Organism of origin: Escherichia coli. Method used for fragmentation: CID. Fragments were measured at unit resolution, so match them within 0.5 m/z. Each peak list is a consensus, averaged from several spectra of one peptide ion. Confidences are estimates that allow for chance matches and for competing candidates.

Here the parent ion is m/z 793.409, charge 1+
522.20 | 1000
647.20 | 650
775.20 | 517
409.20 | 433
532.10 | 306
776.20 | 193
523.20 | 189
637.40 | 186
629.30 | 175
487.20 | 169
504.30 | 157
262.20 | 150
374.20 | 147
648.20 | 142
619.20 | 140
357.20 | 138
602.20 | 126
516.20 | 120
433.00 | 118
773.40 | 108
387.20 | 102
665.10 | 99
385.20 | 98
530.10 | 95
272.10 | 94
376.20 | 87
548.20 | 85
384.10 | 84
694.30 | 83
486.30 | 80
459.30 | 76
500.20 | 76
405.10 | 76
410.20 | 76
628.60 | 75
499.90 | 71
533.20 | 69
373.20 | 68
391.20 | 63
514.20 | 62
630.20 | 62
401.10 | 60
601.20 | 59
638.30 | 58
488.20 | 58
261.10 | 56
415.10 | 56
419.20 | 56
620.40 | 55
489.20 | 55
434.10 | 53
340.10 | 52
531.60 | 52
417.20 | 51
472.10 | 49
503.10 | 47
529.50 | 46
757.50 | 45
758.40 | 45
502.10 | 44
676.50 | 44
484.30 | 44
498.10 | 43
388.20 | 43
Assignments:
m/z 262.20: y_2
m/z 409.20: y_3
m/z 522.20: y_4
m/z 637.40: y_5
m/z 694.30: y_6
m/z 272.10: b_3
m/z 385.20: b_4
m/z 532.10: b_5
m/z 647.20: b_6
m/z 629.30: b_6-H2O
m/z 357.20: a_4
m/z 504.30: y_4-H2O or a_5
m/z 619.20: y_5-H2O or a_6
m/z 775.20: precursor-H2O
m/z 410.20: y_3 13C
m/z 523.20: y_4 13C
m/z 533.20: b_5 13C
m/z 630.20: b_6-H2O 13C
m/z 638.30: y_5 13C
m/z 648.20: b_6 13C
Candidate: VGDLFDK
Conf.: 99%
Formula: C36H56N8O12
Calculated monoisotopic mass: 792.4018 Da
Bonds covered: 6 of 6
Stretches of unproven order: none